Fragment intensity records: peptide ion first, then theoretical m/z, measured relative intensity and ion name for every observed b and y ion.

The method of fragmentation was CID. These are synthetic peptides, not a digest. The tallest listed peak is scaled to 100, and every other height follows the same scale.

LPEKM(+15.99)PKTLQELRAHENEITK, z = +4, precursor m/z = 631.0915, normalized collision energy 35
181.13/1 y3(2+);
211.14/2 b2;
248.16/3 y2;
280.83/1 b7(3+);
290.82/1 y7(3+);
308.16/1 b5(2+);
314.49/1 y8(3+);
340.19/3 b3;
352.20/1 b9(3+);
361.24/2 y3;
367.19/1 y6(2+);
404.22/1 y10(3+);
420.74/4 b7(2+);
447.24/1 y11(3+);
468.28/4 b4;
471.24/5 y8(2+);
471.26/5 b8(2+);
475.60/1 b12(3+);
490.29/1 y4;
527.62/5 y13(3+);
527.63/5 b13(3+);
527.80/5 b9(2+);
549.29/6 y9(2+);
551.31/10 b14(3+);
561.30/5 y14(3+);
591.83/4 b10(2+);
604.33/32 y5;
605.83/40 y10(2+);
615.32/100 b5;
636.35/1 y16(3+);
640.01/3 b16(3+);
656.35/18 b11(2+);
670.35/7 y11(2+);
678.03/5 b17(3+);
685.36/15 y17(3+);
712.37/8 b6;
712.89/4 b12(2+);
721.04/26 b18(3+);
728.06/46 y18(3+);
733.37/4 y6;
734.38/16 y12(2+);
758.74/14 b19(3+);
771.07/53 y19(3+);
790.92/15 y13(2+);
790.95/15 b13(2+);
792.42/7 b20(3+);
826.46/3 b14(2+);
840.46/21 b7;
841.45/25 y14(2+);
870.43/2 y7;
905.49/3 y15(2+);
941.47/2 y8;
941.51/2 b8;
954.02/12 y16(2+);
959.51/2 b16(2+);
1016.54/1 b17(2+);
1027.54/5 y17(2+);
1054.60/1 b9;
1081.06/5 b18(2+);
1091.59/1 y18(2+);
1097.57/1 y9;
1137.60/1 b19(2+);
1182.66/1 b10;
1204.63/1 y20(2+);
1210.65/1 y10;
1339.70/1 y11

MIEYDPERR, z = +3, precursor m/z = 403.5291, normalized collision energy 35
166.11/1 y2(2+);
175.12/2 y1;
245.13/9 b2;
279.16/32 y4(2+);
331.22/2 y2;
336.67/1 y5(2+);
374.17/2 b3;
418.21/9 y6(2+);
460.26/1 y3;
482.73/100 y7(2+);
517.73/1 b8(2+);
537.24/1 b4;
539.27/38 y8(2+);
557.32/1 y4;
652.26/5 b5;
749.32/1 b6;
878.36/1 b7

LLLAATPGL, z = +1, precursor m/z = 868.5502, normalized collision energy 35
286.18/6 y3;
340.26/2 b3;
387.22/13 y4;
411.30/3 b4;
458.26/2 y5;
482.33/5 b5;
529.30/2 y6;
583.38/100 b6;
642.38/7 y7;
680.43/3 b7;
737.46/19 b8;
755.47/4 y8

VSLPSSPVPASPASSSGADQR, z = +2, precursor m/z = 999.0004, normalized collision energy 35
300.19/1 b3;
303.18/4 y2;
397.24/1 b4;
418.20/3 y3;
484.28/1 b5;
488.23/1 y10(2+);
489.24/1 y4;
546.26/2 y5;
567.26/2 y12(2+);
571.31/3 b6;
615.79/3 y13(2+);
633.30/2 y6;
665.32/1 y14(2+);
668.36/1 b7;
713.85/1 y15(2+);
720.33/4 y7;
757.37/4 y16(2+);
767.43/21 b8;
807.36/4 y8;
849.41/97 y18(2+);
878.40/1 y9;
905.95/22 y19(2+);
935.52/8 b10;
949.47/3 y20(2+);
975.45/19 y10;
1022.55/6 b11;
1062.48/12 y11;
1119.60/1 b12;
1133.52/2 y12;
1190.64/3 b13;
1230.57/100 y13;
1277.67/2 b14;
1329.64/2 y14;
1364.71/2 b15;
1426.69/28 y15;
1508.76/1 b17;
1513.72/5 y16;
1579.80/2 b18;
1600.76/1 y17;
1694.82/6 b19;
1697.81/3 y18;
1822.88/1 b20

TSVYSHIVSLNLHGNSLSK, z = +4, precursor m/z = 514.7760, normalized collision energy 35
147.11/1 y1;
189.09/3 b2;
234.14/1 y2;
248.13/1 y7(3+);
288.16/1 b3;
303.17/1 y6(2+);
323.84/1 y9(3+);
338.16/1 b6(2+);
347.23/1 y3;
361.54/1 y10(3+);
371.70/1 y7(2+);
390.55/1 y11(3+);
394.70/1 b7(2+);
423.57/1 y12(3+);
428.24/1 y8(2+);
434.26/1 y4;
444.23/1 b8(2+);
451.22/1 b4;
461.26/1 y13(3+);
484.59/1 b13(3+);
485.26/1 y9(2+);
506.95/2 y14(3+);
535.96/5 y15(3+);
538.25/1 b5;
541.61/1 b15(3+);
541.80/1 y10(2+);
544.29/1 b10(2+);
548.30/1 y5;
570.63/1 b16(3+);
585.32/3 y11(2+);
601.31/1 b11(2+);
605.33/1 y6;
623.34/100 y17(3+);
634.85/7 y12(2+);
637.33/1 b18(3+);
652.35/21 y18(3+);
657.86/1 b12(2+);
675.31/1 b6;
691.39/2 y13(2+);
726.39/1 b13(2+);
742.38/1 y7;
759.92/1 y14(2+);
788.39/1 b7;
803.44/1 y15(2+);
811.92/1 b15(2+);
855.43/1 b16(2+);
855.47/1 y8;
884.97/1 y16(2+);
887.46/1 b8;
969.51/1 y9;
974.49/1 b9;
1082.60/1 y10;
1087.58/1 b10;
1169.63/1 y11;
1201.62/1 b11;
1268.70/1 y12

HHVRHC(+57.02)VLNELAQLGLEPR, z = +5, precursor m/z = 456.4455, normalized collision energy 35
136.59/1 y2(2+);
138.07/1 b2(2+);
175.12/3 y1;
177.44/1 b4(3+);
201.11/2 y3(2+);
223.12/1 b5(3+);
257.65/8 y4(2+);
272.17/21 y2;
275.13/1 b2;
276.47/1 b6(3+);
286.16/15 y5(2+);
309.49/2 b7(3+);
334.18/1 b5(2+);
342.71/19 y6(2+);
347.18/7 b8(3+);
374.19/1 b3;
385.20/10 b9(3+);
401.21/31 y3;
406.73/11 y7(2+);
414.20/2 b6(2+);
428.21/81 b10(3+);
442.25/100 y8(2+);
463.73/5 b7(2+);
465.91/28 b11(3+);
489.59/39 b12(3+);
498.80/5 y9(2+);
514.30/31 y4;
520.27/5 b8(2+);
563.32/3 y10(2+);
569.97/27 b14(3+);
571.32/70 y5;
577.29/6 b9(2+);
583.64/9 y15(3+);
588.97/69 b15(3+);
620.34/7 y11(2+);
626.67/2 b16(3+);
635.68/2 y16(3+);
641.81/31 b10(2+);
676.88/1 y12(2+);
684.40/17 y6;
698.36/21 b11(2+);
714.38/1 y18(3+);
726.41/1 y13(2+);
733.88/8 b12(2+);
797.90/13 b13(2+);
806.43/1 y14(2+);
812.46/1 y7;
827.38/1 b6;
854.45/1 b14(2+);
882.96/4 b15(2+);
883.50/4 y8;
939.50/1 b16(2+);
996.58/1 y9;
1071.07/1 y18(2+)

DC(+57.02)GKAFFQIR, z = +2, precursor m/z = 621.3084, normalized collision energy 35
175.12/1 y1;
276.06/6 b2;
288.20/6 y2;
333.09/6 b3;
340.15/1 b6(2+);
416.26/7 y3;
455.27/5 y7(2+);
461.18/7 b4;
477.71/1 b8(2+);
483.78/13 y8(2+);
532.22/15 b5;
534.25/2 b9(2+);
563.79/100 y9(2+);
679.29/8 b6;
710.40/40 y5;
781.44/75 y6;
826.36/3 b7;
909.53/2 y7;
954.41/5 b8;
966.55/17 y8;
1067.50/4 b9